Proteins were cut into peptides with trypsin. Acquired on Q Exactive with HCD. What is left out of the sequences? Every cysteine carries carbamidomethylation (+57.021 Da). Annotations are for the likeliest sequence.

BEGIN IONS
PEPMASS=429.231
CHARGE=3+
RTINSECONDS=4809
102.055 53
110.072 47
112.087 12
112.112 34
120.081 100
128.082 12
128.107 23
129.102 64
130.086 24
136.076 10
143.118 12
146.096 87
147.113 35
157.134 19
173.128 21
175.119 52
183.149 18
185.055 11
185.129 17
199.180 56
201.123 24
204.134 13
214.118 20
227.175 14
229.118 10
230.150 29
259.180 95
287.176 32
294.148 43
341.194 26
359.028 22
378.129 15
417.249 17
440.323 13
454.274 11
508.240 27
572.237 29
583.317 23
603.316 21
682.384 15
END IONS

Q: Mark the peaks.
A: y_1 +K (147.11); y_2 +G (204.13); y_3 +H (341.19); y_4 +I (454.27); y_5 +E (583.32); y_6 +V (682.38); b_2 +II (227.18); y_1-H2O (129.10); y_1-NH3 (130.09); a_2 (199.18); int(DDF) (378.13); immonium E (102.06); immonium H (110.07); immonium F (120.08)

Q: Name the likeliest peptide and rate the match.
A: IIDDFVEIHGK [almost certain, 99%]

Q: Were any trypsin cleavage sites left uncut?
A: Missed cleavages: none.

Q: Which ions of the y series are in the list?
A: y1, y2, y3, y4, y5 and y6.

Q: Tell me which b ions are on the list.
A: b2.

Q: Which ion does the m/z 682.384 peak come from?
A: What appears at m/z 682.384 is y_6, namely the last 6 residues (VEIHGK), charge 1+.